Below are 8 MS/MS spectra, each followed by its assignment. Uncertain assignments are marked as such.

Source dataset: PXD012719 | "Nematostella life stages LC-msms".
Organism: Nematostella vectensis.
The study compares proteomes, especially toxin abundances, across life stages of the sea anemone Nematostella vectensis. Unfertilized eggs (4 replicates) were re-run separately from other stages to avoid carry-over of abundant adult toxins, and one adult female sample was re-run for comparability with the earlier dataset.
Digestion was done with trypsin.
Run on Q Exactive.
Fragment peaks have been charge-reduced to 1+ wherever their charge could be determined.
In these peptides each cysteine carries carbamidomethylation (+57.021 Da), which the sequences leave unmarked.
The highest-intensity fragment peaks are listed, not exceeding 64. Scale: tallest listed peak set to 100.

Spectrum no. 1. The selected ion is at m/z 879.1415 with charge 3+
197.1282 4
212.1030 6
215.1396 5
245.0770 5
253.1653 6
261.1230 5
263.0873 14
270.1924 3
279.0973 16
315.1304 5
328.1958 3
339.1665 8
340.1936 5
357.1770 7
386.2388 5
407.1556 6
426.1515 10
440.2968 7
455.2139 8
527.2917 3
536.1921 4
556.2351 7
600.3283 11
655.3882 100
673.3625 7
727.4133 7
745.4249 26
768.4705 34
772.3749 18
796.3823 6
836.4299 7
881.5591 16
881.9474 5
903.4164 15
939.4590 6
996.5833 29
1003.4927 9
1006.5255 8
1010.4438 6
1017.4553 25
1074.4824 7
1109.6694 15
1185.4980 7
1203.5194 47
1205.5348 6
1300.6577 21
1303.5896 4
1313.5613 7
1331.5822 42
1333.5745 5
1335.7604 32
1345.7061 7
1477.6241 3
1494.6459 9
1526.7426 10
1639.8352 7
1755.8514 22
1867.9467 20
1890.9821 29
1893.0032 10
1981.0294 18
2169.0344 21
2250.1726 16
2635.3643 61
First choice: KKEPYVPNTENPELDILPTGRPK (prob. 90%)
PTMs: none
Monoisotopic mass: 2634.4017 Da
Precursor mass error: +0.4 ppm
Cleavages seen: 8 of 22
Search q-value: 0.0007
From protein: deoxyhypusine synthase (NEMVEDRAFT_v1g172583, A7SNR4)
Position in protein: 72-94
Neutral mass: 2634.403 Da
Annotated peaks:
197.1282 4 int(VP)
212.1030 6 int(PN)
215.1396 5 ?
245.0770 5 ?
253.1653 6 ?
261.1230 5 int(PY)
263.0873 14 ?
270.1924 3 ?
279.0973 16 ?
315.1304 5 ?
328.1958 3 y6^2
339.1665 8 ?
340.1936 5 ?
357.1770 7 ?
386.2388 5 b3
407.1556 6 ?
426.1515 10 ?
440.2968 7 ?
455.2139 8 int(PELD)
527.2917 3 ?
536.1921 4 ?
556.2351 7 int(PNTEN)
600.3283 11 ?
655.3882 100 y6
673.3625 7 ?
727.4133 7 b6-H2O
745.4249 26 b6
768.4705 34 y7
772.3749 18 ?
796.3823 6 ?
836.4299 7 ?
881.5591 16 y8
881.9474 5 ?
903.4164 15 ?
939.4590 6 ?
996.5833 29 y9
1003.4927 9 ?
1006.5255 8 ?
1010.4438 6 ?
1017.4553 25 ?
1074.4824 7 ?
1109.6694 15 y10
1185.4980 7 ?
1203.5194 47 ?
1205.5348 6 ?
1300.6577 21 b11
1303.5896 4 ?
1313.5613 7 ?
1331.5822 42 ?
1333.5745 5 ?
1335.7604 32 y12
1345.7061 7 ?
1477.6241 3 ?
1494.6459 9 ?
1526.7426 10 b13
1639.8352 7 b14
1755.8514 22 ?
1867.9467 20 b16
1890.9821 29 y17
1893.0032 10 ?
1981.0294 18 b17
2169.0344 21 ?
2250.1726 16 y20
2635.3643 61 ?

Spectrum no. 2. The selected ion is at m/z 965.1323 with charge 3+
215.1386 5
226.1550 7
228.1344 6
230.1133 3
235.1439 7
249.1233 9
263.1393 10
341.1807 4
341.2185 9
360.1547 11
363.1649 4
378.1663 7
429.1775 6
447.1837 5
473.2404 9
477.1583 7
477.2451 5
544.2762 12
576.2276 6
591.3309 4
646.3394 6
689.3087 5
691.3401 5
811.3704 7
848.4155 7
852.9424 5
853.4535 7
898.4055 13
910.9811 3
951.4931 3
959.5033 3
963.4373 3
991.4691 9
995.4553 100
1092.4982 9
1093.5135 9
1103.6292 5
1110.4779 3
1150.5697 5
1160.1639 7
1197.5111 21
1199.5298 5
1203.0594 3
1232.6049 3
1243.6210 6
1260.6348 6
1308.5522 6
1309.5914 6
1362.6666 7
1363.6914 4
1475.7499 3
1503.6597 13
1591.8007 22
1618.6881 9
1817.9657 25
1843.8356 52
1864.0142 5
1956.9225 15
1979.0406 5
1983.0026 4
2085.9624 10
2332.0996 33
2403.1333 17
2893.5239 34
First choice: EFTLAFVELPKDPDQAEDAMEELQK (prob. 99%)
PTMs: none
Monoisotopic mass: 2892.3739 Da
Precursor mass error: +0.4 ppm
Cleavages seen: 11 of 24
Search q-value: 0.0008
From protein: Staphylococcal nuclease domain-containing protein 1 (NEMVEDRAFT_v1g183195, A7RXU0)
Position in protein: 783-807
Neutral mass: 2892.375 Da
Annotated peaks:
215.1386 5 ?
226.1550 7 ?
228.1344 6 ?
230.1133 3 ?
235.1439 7 ?
249.1233 9 a2
263.1393 10 ?
341.1807 4 int(PKD)
341.2185 9 ?
360.1547 11 b3-H2O
363.1649 4 ?
378.1663 7 b3
429.1775 6 ?
447.1837 5 ?
473.2404 9 b4-H2O
477.1583 7 ?
477.2451 5 ?
544.2762 12 b5-H2O
576.2276 6 ?
591.3309 4 ?
646.3394 6 y5
689.3087 5 ?
691.3401 5 b6-H2O
811.3704 7 ?
848.4155 7 y7
852.9424 5 ?
853.4535 7 ?
898.4055 13 ?
910.9811 3 ?
951.4931 3 ?
959.5033 3 ?
963.4373 3 y8
991.4691 9 ?
995.4553 100 ?
1092.4982 9 ?
1093.5135 9 ?
1103.6292 5 ?
1110.4779 3 ?
1150.5697 5 ?
1160.1639 7 ?
1197.5111 21 ?
1199.5298 5 ?
1203.0594 3 ?
1232.6049 3 ?
1243.6210 6 ?
1260.6348 6 ?
1308.5522 6 ?
1309.5914 6 ?
1362.6666 7 ?
1363.6914 4 ?
1475.7499 3 ?
1503.6597 13 y13
1591.8007 22 ?
1618.6881 9 y14
1817.9657 25 ?
1843.8356 52 y16
1864.0142 5 ?
1956.9225 15 y17
1979.0406 5 ?
1983.0026 4 ?
2085.9624 10 y18
2332.0996 33 y20
2403.1333 17 y21
2893.5239 34 ?

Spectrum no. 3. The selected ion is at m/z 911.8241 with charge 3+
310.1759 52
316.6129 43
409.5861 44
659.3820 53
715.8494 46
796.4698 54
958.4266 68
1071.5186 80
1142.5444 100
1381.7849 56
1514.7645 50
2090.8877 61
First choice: TPWPEAEFIAPLVSGDQVFLILYK (prob. 60%)
Neutral mass: 2732.450 Da
Annotated peaks:
310.1759 52 y2
316.6129 43 ?
409.5861 44 ?
659.3820 53 ?
715.8494 46 ?
796.4698 54 y14^2
958.4266 68 b8
1071.5186 80 b9
1142.5444 100 b10
1381.7849 56 y12
1514.7645 50 ?
2090.8877 61 ?

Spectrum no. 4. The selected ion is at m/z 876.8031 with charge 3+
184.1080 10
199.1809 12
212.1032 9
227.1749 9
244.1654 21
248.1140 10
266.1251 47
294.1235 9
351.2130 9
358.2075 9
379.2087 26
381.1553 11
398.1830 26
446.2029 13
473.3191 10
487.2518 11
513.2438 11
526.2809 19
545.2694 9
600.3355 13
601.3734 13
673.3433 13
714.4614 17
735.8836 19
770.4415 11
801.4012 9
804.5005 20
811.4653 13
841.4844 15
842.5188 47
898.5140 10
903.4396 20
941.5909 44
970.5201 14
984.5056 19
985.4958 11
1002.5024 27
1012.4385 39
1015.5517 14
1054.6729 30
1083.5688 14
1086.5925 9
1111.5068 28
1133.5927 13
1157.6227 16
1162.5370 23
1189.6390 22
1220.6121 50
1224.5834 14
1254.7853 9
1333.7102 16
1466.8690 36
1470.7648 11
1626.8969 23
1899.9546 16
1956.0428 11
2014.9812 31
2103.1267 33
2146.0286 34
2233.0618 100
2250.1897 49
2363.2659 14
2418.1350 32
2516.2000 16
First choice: GAHLFFTEVCPDSLLVQLQGIKR (prob. 99%)
PTMs: only the fixed ones
Monoisotopic mass: 2627.3894 Da
Precursor mass error: -0.7 ppm
Cleavages seen: 14 of 22
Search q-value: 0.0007
From protein: Syntaxin binding protein 1 (NEMVEDRAFT_v1g98056, A7RYS1)
Position in protein: 70-92
Neutral mass: 2627.387 Da
Annotated peaks:
184.1080 10 ?
199.1809 12 int(LL-CO)
212.1032 9 ?
227.1749 9 int(LL)
244.1654 21 ?
248.1140 10 b3-H2O
266.1251 47 b3
294.1235 9 ?
351.2130 9 a4
358.2075 9 ?
379.2087 26 b4
381.1553 11 ?
398.1830 26 ?
446.2029 13 ?
473.3191 10 y4
487.2518 11 ?
513.2438 11 ?
526.2809 19 b5
545.2694 9 ?
600.3355 13 ?
601.3734 13 y5
673.3433 13 b6
714.4614 17 y6
735.8836 19 ?
770.4415 11 ?
801.4012 9 ?
804.5005 20 ?
811.4653 13 ?
841.4844 15 ?
842.5188 47 y7
898.5140 10 ?
903.4396 20 b8
941.5909 44 y8
970.5201 14 ?
984.5056 19 ?
985.4958 11 ?
1002.5024 27 b9
1012.4385 39 ?
1015.5517 14 ?
1054.6729 30 y9
1083.5688 14 ?
1086.5925 9 ?
1111.5068 28 ?
1133.5927 13 ?
1157.6227 16 ?
1162.5370 23 b10
1189.6390 22 ?
1220.6121 50 ?
1224.5834 14 ?
1254.7853 9 y11
1333.7102 16 ?
1466.8690 36 y13
1470.7648 11 ?
1626.8969 23 y14
1899.9546 16 ?
1956.0428 11 y17
2014.9812 31 ?
2103.1267 33 y18
2146.0286 34 ?
2233.0618 100 ?
2250.1897 49 y19
2363.2659 14 y20
2418.1350 32 ?
2516.2000 16 ?

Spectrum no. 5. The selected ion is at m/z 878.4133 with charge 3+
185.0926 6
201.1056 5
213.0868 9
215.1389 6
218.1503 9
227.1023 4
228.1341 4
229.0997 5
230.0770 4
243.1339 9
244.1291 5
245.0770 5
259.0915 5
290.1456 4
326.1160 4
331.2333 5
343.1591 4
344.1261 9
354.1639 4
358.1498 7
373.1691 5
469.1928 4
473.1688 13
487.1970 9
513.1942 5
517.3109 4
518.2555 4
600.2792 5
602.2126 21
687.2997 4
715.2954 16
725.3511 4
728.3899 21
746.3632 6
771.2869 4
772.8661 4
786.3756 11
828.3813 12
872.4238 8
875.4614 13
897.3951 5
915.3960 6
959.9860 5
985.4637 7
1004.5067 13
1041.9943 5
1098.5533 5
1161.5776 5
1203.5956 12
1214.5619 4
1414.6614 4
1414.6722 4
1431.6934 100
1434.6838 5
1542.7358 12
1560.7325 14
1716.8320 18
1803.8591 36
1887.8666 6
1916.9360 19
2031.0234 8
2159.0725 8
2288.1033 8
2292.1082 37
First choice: LEVQFEPGDNEEEIEFPIIDDR (prob. 90%)
PTMs: none
Monoisotopic mass: 2632.2181 Da
Precursor mass error: +0.0 ppm
Cleavages seen: 7 of 21
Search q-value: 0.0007
From protein: Calx-beta domain-containing protein (NEMVEDRAFT_v1g224485, A7TAF6)
Position in protein: 79-100
Neutral mass: 2632.218 Da
Annotated peaks:
185.0926 6 ?
201.1056 5 ?
213.0868 9 ?
215.1389 6 a2
218.1503 9 ?
227.1023 4 ?
228.1341 4 ?
229.0997 5 ?
230.0770 4 ?
243.1339 9 b2
244.1291 5 ?
245.0770 5 ?
259.0915 5 ?
290.1456 4 y2
326.1160 4 ?
331.2333 5 ?
343.1591 4 ?
344.1261 9 ?
354.1639 4 ?
358.1498 7 ?
373.1691 5 ?
469.1928 4 ?
473.1688 13 ?
487.1970 9 ?
513.1942 5 ?
517.3109 4 ?
518.2555 4 y4
600.2792 5 ?
602.2126 21 ?
687.2997 4 ?
715.2954 16 ?
725.3511 4 ?
728.3899 21 y6
746.3632 6 b6
771.2869 4 ?
772.8661 4 ?
786.3756 11 ?
828.3813 12 ?
872.4238 8 ?
875.4614 13 y7
897.3951 5 ?
915.3960 6 ?
959.9860 5 ?
985.4637 7 ?
1004.5067 13 y8
1041.9943 5 ?
1098.5533 5 ?
1161.5776 5 ?
1203.5956 12 ?
1214.5619 4 ?
1414.6614 4 ?
1414.6722 4 ?
1431.6934 100 ?
1434.6838 5 ?
1542.7358 12 ?
1560.7325 14 ?
1716.8320 18 ?
1803.8591 36 ?
1887.8666 6 y16
1916.9360 19 ?
2031.0234 8 ?
2159.0725 8 ?
2288.1033 8 ?
2292.1082 37 ?

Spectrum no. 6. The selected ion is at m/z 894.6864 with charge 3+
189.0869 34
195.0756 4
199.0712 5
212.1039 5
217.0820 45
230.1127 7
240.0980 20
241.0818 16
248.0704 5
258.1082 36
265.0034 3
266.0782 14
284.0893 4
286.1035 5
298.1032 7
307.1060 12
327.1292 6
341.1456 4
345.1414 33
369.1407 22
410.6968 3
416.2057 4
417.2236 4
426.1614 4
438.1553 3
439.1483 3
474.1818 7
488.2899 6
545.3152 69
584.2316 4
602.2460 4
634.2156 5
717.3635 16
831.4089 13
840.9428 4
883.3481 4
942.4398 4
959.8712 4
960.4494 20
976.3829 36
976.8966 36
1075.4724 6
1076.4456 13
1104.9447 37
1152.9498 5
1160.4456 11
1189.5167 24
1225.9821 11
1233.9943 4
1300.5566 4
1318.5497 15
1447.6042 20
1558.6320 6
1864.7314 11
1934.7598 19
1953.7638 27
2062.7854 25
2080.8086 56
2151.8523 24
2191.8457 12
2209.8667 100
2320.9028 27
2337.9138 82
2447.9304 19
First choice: SEQEGAESCEQEENDENGDGGQRK (prob. 99%)
PTMs: only the fixed ones
Monoisotopic mass: 2681.0379 Da
Precursor mass error: -0.2 ppm
Cleavages seen: 16 of 23
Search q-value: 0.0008
From protein: Protein CDV3 homolog (NEMVEDRAFT_v1g244991, A7SFV4)
Position in protein: 91-114
Neutral mass: 2681.037 Da
Annotated peaks:
189.0869 34 a2
195.0756 4 ?
199.0712 5 b2-H2O
212.1039 5 ?
217.0820 45 b2
230.1127 7 int(EQ-CO)
240.0980 20 int(EQ-H2O)
241.0818 16 ?
248.0704 5 int(SC)
258.1082 36 int(EQ)
265.0034 3 ?
266.0782 14 ?
284.0893 4 ?
286.1035 5 ?
298.1032 7 ?
307.1060 12 ?
327.1292 6 b3-H2O
341.1456 4 ?
345.1414 33 b3
369.1407 22 ?
410.6968 3 ?
416.2057 4 y8^2
417.2236 4 ?
426.1614 4 ?
438.1553 3 ?
439.1483 3 ?
474.1818 7 b4
488.2899 6 y4
545.3152 69 y5
584.2316 4 b6-H2O
602.2460 4 b6
634.2156 5 ?
717.3635 16 y7
831.4089 13 y8
840.9428 4 ?
883.3481 4 ?
942.4398 4 y9-H2O
959.8712 4 ?
960.4494 20 y9
976.3829 36 y17^2
976.8966 36 ?
1075.4724 6 y10
1076.4456 13 ?
1104.9447 37 y20^2
1152.9498 5 ?
1160.4456 11 y21-H2O^2
1189.5167 24 y11
1225.9821 11 ?
1233.9943 4 ?
1300.5566 4 y12-H2O
1318.5497 15 y12
1447.6042 20 y13
1558.6320 6 y14-NH3
1864.7314 11 y16
1934.7598 19 y17-NH3
1953.7638 27 ?
2062.7854 25 y18-H2O
2080.8086 56 y18
2151.8523 24 y19
2191.8457 12 y20-NH3
2209.8667 100 ?
2320.9028 27 y21-NH3
2337.9138 82 y21
2447.9304 19 y22-H2O

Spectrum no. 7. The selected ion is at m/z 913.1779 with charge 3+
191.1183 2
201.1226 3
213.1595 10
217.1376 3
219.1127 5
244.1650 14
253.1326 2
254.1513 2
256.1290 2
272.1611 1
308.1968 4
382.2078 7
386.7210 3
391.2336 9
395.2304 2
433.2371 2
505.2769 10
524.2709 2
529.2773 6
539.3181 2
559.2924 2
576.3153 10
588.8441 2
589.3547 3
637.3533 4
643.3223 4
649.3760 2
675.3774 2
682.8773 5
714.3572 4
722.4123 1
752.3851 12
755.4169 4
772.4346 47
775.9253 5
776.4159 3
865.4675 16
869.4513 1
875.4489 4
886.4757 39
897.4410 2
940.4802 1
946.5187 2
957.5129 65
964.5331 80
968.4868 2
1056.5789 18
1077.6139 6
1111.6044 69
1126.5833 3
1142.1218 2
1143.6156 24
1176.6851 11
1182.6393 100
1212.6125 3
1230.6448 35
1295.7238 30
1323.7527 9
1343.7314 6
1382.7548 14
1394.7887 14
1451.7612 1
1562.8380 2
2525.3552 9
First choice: VLPPISELDLVFAISSVANPVANFPK (prob. 99%)
PTMs: none
Monoisotopic mass: 2736.5102 Da
Precursor mass error: +0.6 ppm
Cleavages seen: 17 of 25
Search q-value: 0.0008
From protein: VWFA domain-containing protein (NEMVEDRAFT_v1g207953, A7S7E3)
Position in protein: 5358-5383
Neutral mass: 2736.512 Da
Annotated peaks:
191.1183 2 int(FA-CO)
201.1226 3 int(IS)
213.1595 10 b2
217.1376 3 ?
219.1127 5 int(FA)
244.1650 14 y2
253.1326 2 ?
254.1513 2 int(AIS-H2O)
256.1290 2 ?
272.1611 1 int(AIS)
308.1968 4 int(LPP)
382.2078 7 int(VANP)
386.7210 3 y7^2
391.2336 9 y3
395.2304 2 int(PPIS)
433.2371 2 ?
505.2769 10 y4
524.2709 2 int(PPISE)
529.2773 6 int(PVANF)
539.3181 2 ?
559.2924 2 y5-NH3
576.3153 10 y5
588.8441 2 ?
589.3547 3 ?
637.3533 4 int(PPISEL)
643.3223 4 ?
649.3760 2 ?
675.3774 2 y6
682.8773 5 ?
714.3572 4 ?
722.4123 1 ?
752.3851 12 ?
755.4169 4 ?
772.4346 47 y7
775.9253 5 ?
776.4159 3 ?
865.4675 16 ?
869.4513 1 y8-NH3
875.4489 4 ?
886.4757 39 y8
897.4410 2 ?
940.4802 1 y9-NH3
946.5187 2 b9-H2O
957.5129 65 y9
964.5331 80 b9
968.4868 2 ?
1056.5789 18 y10
1077.6139 6 b10
1111.6044 69 ?
1126.5833 3 y11-NH3
1142.1218 2 ?
1143.6156 24 y11
1176.6851 11 b11
1182.6393 100 ?
1212.6125 3 ?
1230.6448 35 y12
1295.7238 30 ?
1323.7527 9 b12
1343.7314 6 y13
1382.7548 14 ?
1394.7887 14 b13
1451.7612 1 ?
1562.8380 2 ?
2525.3552 9 y24

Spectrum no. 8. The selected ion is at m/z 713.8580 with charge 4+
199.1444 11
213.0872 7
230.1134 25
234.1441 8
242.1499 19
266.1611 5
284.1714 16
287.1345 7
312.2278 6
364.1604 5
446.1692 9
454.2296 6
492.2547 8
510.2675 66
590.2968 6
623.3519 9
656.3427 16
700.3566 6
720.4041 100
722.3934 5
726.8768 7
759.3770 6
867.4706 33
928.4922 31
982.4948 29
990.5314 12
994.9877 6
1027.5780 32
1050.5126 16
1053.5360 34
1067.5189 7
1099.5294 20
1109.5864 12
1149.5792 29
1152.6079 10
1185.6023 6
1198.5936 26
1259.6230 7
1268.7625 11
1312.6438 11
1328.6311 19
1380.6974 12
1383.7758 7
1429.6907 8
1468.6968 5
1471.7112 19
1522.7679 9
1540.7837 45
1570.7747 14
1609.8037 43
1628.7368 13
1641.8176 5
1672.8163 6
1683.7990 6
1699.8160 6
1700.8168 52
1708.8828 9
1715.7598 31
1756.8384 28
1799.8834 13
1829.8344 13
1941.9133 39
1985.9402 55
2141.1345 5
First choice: TQGPGGIHQSHLDVLCVADFPLPEHK (prob. 90%)
PTMs: only the fixed ones
Monoisotopic mass: 2851.4075 Da
Precursor mass error: -1.6 ppm
Cleavages seen: 12 of 25
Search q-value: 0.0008
From protein: Uncharacterized protein (NEMVEDRAFT_v1g237598, A7SYK6)
Position in protein: 212-237
Neutral mass: 2851.403 Da
Annotated peaks:
199.1444 11 ?
213.0872 7 b2-NH3
230.1134 25 b2
234.1441 8 ?
242.1499 19 ?
266.1611 5 y2-H2O
284.1714 16 y2
287.1345 7 b3
312.2278 6 ?
364.1604 5 int(PEH)
446.1692 9 int(CVAD)
454.2296 6 ?
492.2547 8 y4-H2O
510.2675 66 y4
590.2968 6 ?
623.3519 9 y5
656.3427 16 ?
700.3566 6 ?
720.4041 100 y6
722.3934 5 ?
726.8768 7 ?
759.3770 6 ?
867.4706 33 y7
928.4922 31 ?
982.4948 29 y8
990.5314 12 ?
994.9877 6 ?
1027.5780 32 ?
1050.5126 16 ?
1053.5360 34 y9
1067.5189 7 ?
1099.5294 20 ?
1109.5864 12 ?
1149.5792 29 ?
1152.6079 10 y10
1185.6023 6 ?
1198.5936 26 ?
1259.6230 7 ?
1268.7625 11 ?
1312.6438 11 y11
1328.6311 19 b13
1380.6974 12 ?
1383.7758 7 ?
1429.6907 8 ?
1468.6968 5 ?
1471.7112 19 ?
1522.7679 9 b15-H2O
1540.7837 45 b15
1570.7747 14 ?
1609.8037 43 ?
1628.7368 13 ?
1641.8176 5 ?
1672.8163 6 a16
1683.7990 6 b16-NH3
1699.8160 6 ?
1700.8168 52 b16
1708.8828 9 ?
1715.7598 31 ?
1756.8384 28 ?
1799.8834 13 b17
1829.8344 13 ?
1941.9133 39 ?
1985.9402 55 b19
2141.1345 5 ?